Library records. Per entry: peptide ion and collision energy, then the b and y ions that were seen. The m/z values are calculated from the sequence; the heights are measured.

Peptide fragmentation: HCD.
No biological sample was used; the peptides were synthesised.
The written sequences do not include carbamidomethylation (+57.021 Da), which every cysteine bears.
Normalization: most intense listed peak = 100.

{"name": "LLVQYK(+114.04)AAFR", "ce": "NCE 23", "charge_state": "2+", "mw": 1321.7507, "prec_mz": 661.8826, "msms": [[1096.590, 30, "y8"], [1001.578, 12, "b8"], [997.521, 62, "y7"], [869.463, 40, "y6"], [859.504, 18, "b6"], [706.399, 22, "y5"], [617.366, 12, "b5"], [605.341, 27, "y9²⁺"], [548.799, 100, "y8²⁺"], [499.264, 22, "y7²⁺"], [464.262, 16, "y4"], [454.302, 11, "b4"], [326.244, 14, "b3"], [322.187, 14, "y2"], [227.175, 41, "b2"], [175.119, 10, "y1"]]}

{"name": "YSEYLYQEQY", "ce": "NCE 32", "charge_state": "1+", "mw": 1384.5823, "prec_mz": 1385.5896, "msms": [[1076.457, 7, "b8"], [947.415, 8, "b7"], [819.356, 12, "b6"], [730.304, 8, "y5"], [656.293, 46, "b5"], [567.241, 9, "y4"], [543.209, 43, "b4"], [439.182, 9, "y3"], [380.145, 100, "b3"], [310.140, 22, "y2"], [251.103, 18, "b2"], [182.081, 13, "y1"]]}

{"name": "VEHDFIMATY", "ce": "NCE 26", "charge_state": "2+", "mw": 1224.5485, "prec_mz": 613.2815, "msms": [[1044.482, 22, "b9"], [943.434, 66, "b8"], [872.397, 45, "b7"], [741.357, 49, "b6"], [628.273, 22, "b5"], [522.745, 15, "b9²⁺"], [485.206, 4, "y4"], [481.204, 8, "b4"], [472.221, 8, "b8²⁺"], [436.702, 5, "b7²⁺"], [366.177, 5, "b3"], [354.166, 9, "y3"], [283.129, 100, "y2"], [229.118, 3, "b2"], [182.081, 87, "y1"]]}

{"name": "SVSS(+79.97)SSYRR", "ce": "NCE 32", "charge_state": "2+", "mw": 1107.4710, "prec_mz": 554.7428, "msms": [[934.367, 6, "b8"], [922.378, 37, "y7"], [835.346, 8, "y6"], [581.315, 22, "y4"], [511.227, 10, "y8²⁺"], [494.283, 10, "y3"], [461.693, 55, "y7²⁺"], [331.220, 5, "y2"], [291.161, 25, "y4²⁺"], [274.140, 20, "b3"], [187.108, 100, "b2"], [175.119, 67, "y1"]]}

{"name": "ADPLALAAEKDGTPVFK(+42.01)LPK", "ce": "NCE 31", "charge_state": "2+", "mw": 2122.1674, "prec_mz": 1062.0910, "msms": [[1655.937, 20, "y15"], [1542.853, 22, "y14"], [1471.816, 31, "y13"], [1400.778, 31, "y12"], [1271.736, 32, "y11"], [1253.637, 19, "b13"], [1143.641, 26, "y10"], [1028.614, 37, "y9"], [969.059, 50, "y18²⁺"], [870.545, 41, "y7"], [852.446, 21, "b9"], [723.404, 30, "b8"], [674.424, 9, "y5"], [652.366, 38, "b7"], [581.329, 50, "b6"], [527.355, 9, "y4"], [468.245, 82, "b5"], [397.208, 24, "b4"], [357.250, 21, "y3"], [284.124, 21, "b3"], [244.166, 100, "y2"], [147.113, 9, "y1"]]}

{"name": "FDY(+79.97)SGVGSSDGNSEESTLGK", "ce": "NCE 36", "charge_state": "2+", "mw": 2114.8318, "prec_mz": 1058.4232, "msms": [[1367.592, 81, "y14"], [1310.571, 28, "y13"], [1223.539, 32, "y12"], [1021.480, 49, "y10"], [850.415, 37, "y8"], [763.383, 27, "y7"], [650.186, 16, "b5"], [634.341, 47, "y6"], [593.164, 16, "b4"], [506.132, 100, "b3"], [505.298, 60, "y5"], [418.266, 46, "y4"], [317.218, 49, "y3"], [263.103, 77, "b2"], [204.134, 76, "y2"], [147.113, 27, "y1"]]}

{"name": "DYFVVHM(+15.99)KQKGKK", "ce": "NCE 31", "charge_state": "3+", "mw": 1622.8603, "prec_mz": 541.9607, "msms": [[1000.572, 1, "y8"], [863.513, 2, "y7"], [754.924, 2, "y12²⁺"], [739.385, 4, "b12²⁺"], [716.478, 2, "y6"], [673.392, 100, "y11²⁺"], [599.858, 40, "y10²⁺"], [588.383, 1, "y5"], [550.324, 27, "y9²⁺"], [525.234, 3, "b4"], [500.790, 14, "y8²⁺"], [460.324, 1, "y4"], [432.260, 2, "y7²⁺"], [426.166, 11, "b3"], [332.229, 3, "y3"], [279.098, 27, "b2"], [147.113, 5, "y1"]]}

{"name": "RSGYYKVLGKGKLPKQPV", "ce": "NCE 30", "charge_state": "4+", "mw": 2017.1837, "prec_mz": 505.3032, "msms": [[854.452, 4, "b7"], [838.504, 1, "b15²⁺"], [755.383, 16, "b6"], [725.930, 7, "b13²⁺"], [681.429, 4, "y6"], [669.388, 7, "b12²⁺"], [632.411, 15, "y12²⁺"], [627.289, 35, "b5"], [605.341, 5, "b11²⁺"], [602.025, 72, "b16³⁺"], [582.877, 14, "y11²⁺"], [576.830, 11, "b10²⁺"], [568.345, 25, "y5"], [559.338, 17, "b15³⁺"], [526.335, 7, "y10²⁺"], [516.640, 2, "b14³⁺"], [484.289, 40, "b13³⁺"], [471.293, 2, "y4"], [464.225, 20, "b4"], [446.594, 10, "b12³⁺"], [427.730, 25, "b7²⁺"], [421.943, 2, "y12³⁺"], [378.195, 5, "b6²⁺"], [343.198, 4, "y3"], [341.218, 1, "y6²⁺"], [301.162, 5, "b3"], [284.676, 10, "y5²⁺"], [215.139, 100, "y2"], [118.086, 6, "y1"]]}